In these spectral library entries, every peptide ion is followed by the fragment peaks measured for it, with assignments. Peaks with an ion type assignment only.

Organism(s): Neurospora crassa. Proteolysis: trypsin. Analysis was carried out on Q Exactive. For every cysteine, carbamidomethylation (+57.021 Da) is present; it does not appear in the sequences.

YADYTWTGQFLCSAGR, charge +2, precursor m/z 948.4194
Mz = 101.071, RelativeIntensity = 6, assignment = imm Q
Mz = 120.081, RelativeIntensity = 14, assignment = imm F
Mz = 136.076, RelativeIntensity = 100, assignment = imm Y
Mz = 158.093, RelativeIntensity = 5, assignment = y1-NH3
Mz = 159.091, RelativeIntensity = 26, assignment = imm W
Mz = 175.119, RelativeIntensity = 15, assignment = y1
Mz = 186.087, RelativeIntensity = 6, assignment = internal GQ
Mz = 207.112, RelativeIntensity = 31, assignment = a2
Mz = 232.140, RelativeIntensity = 14, assignment = y2
Mz = 235.107, RelativeIntensity = 31, assignment = b2
Mz = 237.122, RelativeIntensity = 10, assignment = internal YT-CO
Mz = 247.107, RelativeIntensity = 13, assignment = internal YT-H2O
Mz = 251.103, RelativeIntensity = 19, assignment = internal DY-CO
Mz = 260.139, RelativeIntensity = 6, assignment = internal TW-CO
Mz = 265.118, RelativeIntensity = 12, assignment = internal YT
Mz = 270.124, RelativeIntensity = 7, assignment = internal TW-H2O
Mz = 279.097, RelativeIntensity = 8, assignment = internal DY
Mz = 288.134, RelativeIntensity = 12, assignment = internal TW
Mz = 303.177, RelativeIntensity = 10, assignment = y3
Mz = 350.134, RelativeIntensity = 79, assignment = b3
Mz = 362.134, RelativeIntensity = 16, assignment = internal DYT-H2O
Mz = 380.144, RelativeIntensity = 9, assignment = internal DYT
Mz = 390.208, RelativeIntensity = 16, assignment = y4
Mz = 451.181, RelativeIntensity = 12, assignment = internal ADYT
Mz = 533.212, RelativeIntensity = 5, assignment = y5-NH3
Mz = 550.239, RelativeIntensity = 27, assignment = y5
Mz = 614.243, RelativeIntensity = 6, assignment = b5
Mz = 663.324, RelativeIntensity = 22, assignment = y6
Mz = 810.392, RelativeIntensity = 24, assignment = y7
Mz = 921.420, RelativeIntensity = 4, assignment = y8-NH3
Mz = 938.449, RelativeIntensity = 12, assignment = y8
Mz = 978.437, RelativeIntensity = 5, assignment = y9-NH3
Mz = 995.472, RelativeIntensity = 66, assignment = y9
Mz = 1096.519, RelativeIntensity = 68, assignment = y10
Mz = 1282.597, RelativeIntensity = 41, assignment = y11
Mz = 1383.640, RelativeIntensity = 19, assignment = y12
Conf.: 99%